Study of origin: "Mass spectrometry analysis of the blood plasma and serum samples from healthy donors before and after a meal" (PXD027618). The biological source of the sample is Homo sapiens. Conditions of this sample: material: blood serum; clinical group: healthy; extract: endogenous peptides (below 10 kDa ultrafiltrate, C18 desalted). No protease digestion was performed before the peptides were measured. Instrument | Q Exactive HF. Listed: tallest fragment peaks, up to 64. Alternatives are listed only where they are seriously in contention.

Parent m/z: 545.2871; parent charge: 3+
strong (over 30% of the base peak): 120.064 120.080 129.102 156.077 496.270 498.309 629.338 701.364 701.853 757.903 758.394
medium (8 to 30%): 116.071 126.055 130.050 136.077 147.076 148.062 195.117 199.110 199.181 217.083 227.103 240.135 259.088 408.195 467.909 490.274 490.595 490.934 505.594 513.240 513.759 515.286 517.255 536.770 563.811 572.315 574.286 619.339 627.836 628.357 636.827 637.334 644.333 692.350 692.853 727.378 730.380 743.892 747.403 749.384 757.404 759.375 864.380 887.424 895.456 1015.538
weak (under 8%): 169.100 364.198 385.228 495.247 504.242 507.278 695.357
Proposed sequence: VRELMEEKKEEIT
Confidence in the match: 0.99
Mods: none; Formula: C69H120N18O25S; Mass error: +0.1 ppm; Explained intensity: 42%; Bond coverage: 10 of 12; Protein's organism: Homo sapiens; Measured neutral mass: 1632.839 Da
Matched peaks:
m/z 120.064: y1
m/z 120.080: b2-NH3²⁺
m/z 385.228: b3
m/z 498.309: b4
m/z 515.286: int EEKK
m/z 563.811: b9-NH3²⁺
m/z 572.315: b9²⁺
m/z 619.339: y5
m/z 627.836: b10-H2O²⁺
m/z 629.338: b5
m/z 636.827: b10²⁺
m/z 637.334: b10²⁺+i
m/z 692.350: b11-H2O²⁺
m/z 692.853: b11-NH3²⁺
m/z 701.364: b11²⁺
m/z 730.380: y6-NH3
m/z 747.403: y6
m/z 749.384: b12-NH3²⁺
m/z 757.903: b12²⁺
m/z 758.394: b6
m/z 759.375: y12-NH3²⁺
m/z 887.424: b7
m/z 1015.538: b8